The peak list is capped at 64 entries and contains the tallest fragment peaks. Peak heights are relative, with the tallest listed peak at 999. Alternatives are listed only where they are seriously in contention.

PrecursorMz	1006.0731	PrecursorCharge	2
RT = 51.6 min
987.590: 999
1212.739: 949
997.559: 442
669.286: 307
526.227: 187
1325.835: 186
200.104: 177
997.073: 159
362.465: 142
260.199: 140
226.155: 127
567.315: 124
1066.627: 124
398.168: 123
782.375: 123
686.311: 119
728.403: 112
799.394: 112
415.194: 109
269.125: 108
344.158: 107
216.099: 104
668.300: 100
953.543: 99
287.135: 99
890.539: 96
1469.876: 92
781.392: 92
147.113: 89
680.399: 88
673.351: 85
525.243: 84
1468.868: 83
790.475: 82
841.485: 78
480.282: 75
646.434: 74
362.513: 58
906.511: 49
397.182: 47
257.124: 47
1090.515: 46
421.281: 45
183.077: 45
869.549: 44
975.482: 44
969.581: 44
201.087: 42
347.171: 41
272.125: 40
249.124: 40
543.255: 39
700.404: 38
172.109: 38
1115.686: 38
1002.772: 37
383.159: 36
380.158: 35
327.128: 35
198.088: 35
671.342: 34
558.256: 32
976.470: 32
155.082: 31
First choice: QASQQE(me)LPKPPILSGYLK, probability 90%
Modified residues: methylation on E6
Formula: C92H151N23O27
Calculated monoisotopic mass: 2010.1150 Da
Precursor mass error: +8.3 ppm
Intensity explained: 82%
Bond coverage: 14 of 17
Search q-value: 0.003
Protein match: PH domain-containing protein DDB_G0275795 (DDB_G0275795, Q1ZXL0)
Observed mass: 2010.132 Da
Residues whose order the peaks leave open: Q1-A2, P11-I12, G15-Y16
Peak labels: 987.590 y9 | 1212.739 y11 | 997.559 prec-NH3^2+ | 669.286 b6-NH3 | 526.227 b5-NH3 | 1325.835 y12 | 200.104 b2 | 997.073 prec-H2O^2+ | 260.199 y2 | 226.155 int PK | 567.315 y5 | 398.168 b4-NH3 | 782.375 b7-NH3 | 686.311 b6 | 799.394 b7 | 415.194 b4 | 269.125 b3-H2O | 344.158 int SQQ | 216.099 int SQ | 668.300 b6-H2O | 287.135 b3 | 890.539 y8 | 1469.876 y13 M+1 | 781.392 b7-H2O | 147.113 y1 | 680.399 y6 | 525.243 b5-H2O | 1468.868 y13 | 480.282 y4 | 646.434 int PKPPIL | 906.511 y16^2+ | 397.182 b4-H2O | 257.124 int QQ | 421.281 int PPIL | 183.077 b2-NH3 | 969.581 y9-H2O | 272.125 int QE(me) | 543.255 b5 | 172.109 a2 | 1115.686 y10 | 198.088 int SQ-H2O

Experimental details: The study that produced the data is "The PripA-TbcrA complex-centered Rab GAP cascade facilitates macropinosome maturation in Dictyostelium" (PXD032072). Taxonomy: Dictyostelium discoideum. Proteolytic enzyme: trypsin. Acquisition details: instrument Q Exactive, fragmentation HCD.